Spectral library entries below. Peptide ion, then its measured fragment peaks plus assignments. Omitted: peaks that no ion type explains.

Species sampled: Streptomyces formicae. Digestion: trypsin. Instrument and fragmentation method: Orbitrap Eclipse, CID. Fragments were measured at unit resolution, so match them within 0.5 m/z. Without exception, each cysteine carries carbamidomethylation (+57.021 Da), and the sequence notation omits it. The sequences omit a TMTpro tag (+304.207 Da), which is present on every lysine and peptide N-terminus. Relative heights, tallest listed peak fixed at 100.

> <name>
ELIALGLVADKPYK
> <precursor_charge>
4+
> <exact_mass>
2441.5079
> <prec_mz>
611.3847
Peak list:
866.50; 46 b11(2+)
731.50; 6 b4
714.96; 8 y7(2+)
712.36; 29 y3+i
711.43; 100 y3
650.42; 11 b10(2+)
630.00; 21 y5(2+)
592.86; 50 b9(2+)
572.35; 7 y4(2+)
557.35; 57 b8(2+)
548.30; 21 b8-18(2+)
507.85; 28 b7(2+)
451.28; 32 y1
356.20; 46 y3(2+)
ID confidence: 0.99

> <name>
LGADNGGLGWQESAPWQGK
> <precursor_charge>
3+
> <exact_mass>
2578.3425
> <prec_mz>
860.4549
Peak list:
1660.80; 28 b14
1245.62; 11 b10
1077.60; 6 y7
1065.51; 6 b18(2+)
1059.51; 11 b9
1036.83; 7 b17(2+)
1003.48; 9 b8+i
1002.52; 14 b8
920.50; 70 y5+i
919.49; 100 y5
822.50; 78 y4
821.88; 29 b14-18(2+)
789.36; 7 y11(2+)
786.29; 13 b13-18(2+)
751.86; 35 b12(2+)
636.40; 14 y3
623.23; 6 b10(2+)
509.35; 9 y2+i
508.32; 35 y2
460.27; 47 y5(2+)
451.31; 9 y1
412.17; 9 y4(2+)
ID confidence: 0.99

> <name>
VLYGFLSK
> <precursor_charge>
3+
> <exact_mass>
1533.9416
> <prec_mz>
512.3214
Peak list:
885.52; 12 b5+i
884.53; 35 b5
738.43; 5 b4+i
737.48; 17 b4
680.46; 4 b3
651.47; 8 y3
633.48; 7 y3-18
542.95; 71 b7(2+)
539.41; 11 y2+i
538.40; 90 y2
533.81; 3 b7-18(2+)
517.41; 2 b2
506.39; 20 prec-18(3+)
499.36; 100 b6(2+) or b2-18
452.27; 5 y1+i
451.32; 43 y1
442.77; 30 b5(2+)
428.75; 2 y5(2+)
419.28; 3 y5-18(2+)
369.22; 3 b4(2+)
326.27; 12 y3(2+)
ID confidence: 0.99